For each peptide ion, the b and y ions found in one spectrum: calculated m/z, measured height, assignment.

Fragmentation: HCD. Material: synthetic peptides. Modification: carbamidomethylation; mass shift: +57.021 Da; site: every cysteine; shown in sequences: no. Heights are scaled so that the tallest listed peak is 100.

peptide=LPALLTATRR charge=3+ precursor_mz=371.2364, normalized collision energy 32
[175.119:22] "y(1)+",
[211.144:3] "b(2)+",
[252.156:1] "y(4)++",
[282.181:13] "b(3)+",
[302.680:5] "y(5)++",
[359.222:19] "y(6)++",
[395.265:2] "b(4)+",
[415.764:46] "y(7)++",
[432.268:2] "y(3)+",
[451.283:100] "y(8)++",
[499.809:42] "y(9)++",
[503.305:4] "y(4)+",
[604.353:12] "y(5)+",
[717.437:5] "y(6)+",
[830.521:2] "y(7)+",
[901.558:1] "y(8)+"

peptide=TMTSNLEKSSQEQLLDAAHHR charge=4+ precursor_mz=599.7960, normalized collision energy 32
[175.119:26] "y(1)+",
[225.122:11] "y(3)++",
[233.095:53] "b(2)+",
[260.641:6] "y(4)++",
[296.159:27] "y(5)++",
[312.178:31] "y(2)+",
[334.143:9] "b(3)+",
[353.673:13] "y(6)++",
[410.215:23] "y(7)++",
[449.237:31] "y(3)+",
[466.757:14] "y(8)++",
[520.274:29] "y(4)+",
[530.786:9] "y(9)++",
[540.613:6] "y(14)+++",
[583.627:3] "y(15)+++",
[591.311:59] "y(5)+",
[595.307:31] "y(10)++",
[621.322:10] "y(16)+++",
[648.302:4] "b(6)+",
[659.337:26] "y(11)++",
[668.806:1] "b(12)++",
[688.347:41] "y(18)+++",
[702.853:10] "y(12)++",
[706.338:100] "y(6)+",
[722.030:99] "y(19)+++",
[746.369:36] "y(13)++",
[765.710:9] "y(20)+++",
[810.416:26] "y(14)++",
[819.422:63] "y(7)+",
[874.937:21] "y(15)++",
[931.479:10] "y(16)++",
[932.506:30] "y(8)+",
[988.501:7] "y(17)++",
[1032.017:3] "y(18)++",
[1060.565:7] "y(9)+",
[1189.607:3] "y(10)+"

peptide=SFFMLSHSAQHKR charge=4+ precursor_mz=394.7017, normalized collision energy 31
[175.119:41] "y(1)+",
[220.640:3] "y(3)++",
[235.108:22] "b(2)+",
[288.491:6] "y(7)+++",
[303.214:13] "y(2)+",
[317.502:5] "y(8)+++",
[355.197:6] "y(9)+++",
[363.704:12] "y(6)++",
[382.176:3] "b(3)+",
[398.877:7] "y(10)+++",
[432.233:75] "y(7)++",
[447.900:4] "y(11)+++",
[469.215:2] "b(8)++",
[475.749:86] "y(8)++",
[532.291:100] "y(9)++",
[568.331:14] "y(4)+",
[597.812:54] "y(10)++",
[639.369:29] "y(5)+",
[671.346:5] "y(11)++",
[726.401:84] "y(6)+",
[863.459:11] "y(7)+",
[950.492:14] "y(8)+",
[1063.576:1] "y(9)+"

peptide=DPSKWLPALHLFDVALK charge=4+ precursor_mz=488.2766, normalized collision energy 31
[147.113:13] "y(1)+",
[213.087:5] "b(2)+",
[260.197:7] "y(2)+",
[300.119:1] "b(3)+",
[307.650:1] "b(5)++",
[331.234:4] "y(3)+",
[364.192:2] "b(6)++",
[408.576:28] "y(11)+++",
[428.214:9] "b(4)+",
[430.302:9] "y(4)+",
[471.774:15] "y(8)++",
[528.316:12] "y(9)++",
[545.329:6] "y(5)+",
[563.835:14] "y(10)++",
[580.007:2] "y(15)+++",
[612.361:100] "y(11)++",
[614.293:23] "b(5)+",
[668.903:2] "y(12)++",
[692.398:16] "y(6)+",
[727.377:9] "b(6)+",
[760.898:1] "b(13)++",
[761.943:2] "y(13)++",
[805.482:17] "y(7)+",
[942.541:13] "y(8)+",
[1055.625:4] "y(9)+",
[1126.662:3] "y(10)+"

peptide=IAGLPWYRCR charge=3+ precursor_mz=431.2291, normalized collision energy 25
[185.128:6] "b(2)+",
[242.150:3] "b(3)+",
[469.227:17] "y(6)++",
[525.769:2] "y(7)++",
[554.279:80] "y(8)++",
[589.798:100] "y(9)++"

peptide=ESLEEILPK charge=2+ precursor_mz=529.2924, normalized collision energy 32
[147.113:9] "y(1)+",
[217.082:7] "b(2)+",
[244.166:100] "y(2)+",
[330.166:2] "b(3)+",
[357.250:25] "y(3)+",
[421.255:4] "y(7)++",
[459.209:2] "b(4)+",
[470.334:12] "y(4)+",
[588.251:1] "b(5)+",
[599.376:31] "y(5)+",
[728.419:37] "y(6)+",
[841.503:12] "y(7)+",
[928.535:4] "y(8)+"

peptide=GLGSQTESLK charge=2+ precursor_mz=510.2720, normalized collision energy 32
[147.113:11] "y(1)+",
[171.113:50] "b(2)+",
[228.134:10] "b(3)+",
[260.197:5] "y(2)+",
[315.166:3] "b(4)+",
[347.229:20] "y(3)+",
[353.193:3] "y(6)++",
[396.709:2] "y(7)++",
[425.219:2] "y(8)++",
[476.271:9] "y(4)+",
[481.761:2] "y(9)++",
[577.319:27] "y(5)+",
[705.378:13] "y(6)+",
[792.410:15] "y(7)+",
[849.431:100] "y(8)+"

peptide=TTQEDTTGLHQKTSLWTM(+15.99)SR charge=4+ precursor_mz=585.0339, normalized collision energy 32
[203.103:60] "b(2)+",
[262.151:18] "y(2)+",
[348.660:9] "y(5)++",
[405.202:7] "y(6)++",
[409.186:18] "y(3)+",
[464.235:11] "y(11)+++",
[499.242:11] "y(8)++",
[510.234:69] "y(4)+",
[588.302:15] "y(15)+++",
[626.644:11] "y(16)+++",
[627.319:18] "y(10)++",
[669.658:24] "y(17)+++",
[695.848:38] "y(11)++",
[696.313:100] "y(5)+",
[712.344:16] "y(18)+++",
[752.390:9] "y(12)++",
[780.901:36] "y(13)++",
[809.397:16] "y(6)+",
[831.425:33] "y(14)++",
[881.949:13] "y(15)++",
[896.429:27] "y(7)+",
[939.462:45] "y(16)++",
[997.477:29] "y(8)+",
[1003.984:20] "y(17)++",
[1125.572:11] "y(9)+"

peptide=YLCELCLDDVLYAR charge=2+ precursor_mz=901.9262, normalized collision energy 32
[175.119:15] "y(1)+",
[246.156:15] "y(2)+",
[277.155:25] "b(2)+",
[409.219:18] "y(3)+",
[437.185:25] "b(3)+",
[522.303:22] "y(4)+",
[566.228:16] "b(4)+",
[621.372:34] "y(5)+",
[679.312:5] "b(5)+",
[736.399:39] "y(6)+",
[851.426:47] "y(7)+",
[964.510:63] "y(8)+",
[1124.541:100] "y(9)+",
[1237.625:55] "y(10)+",
[1366.667:31] "y(11)+",
[1526.698:31] "y(12)+"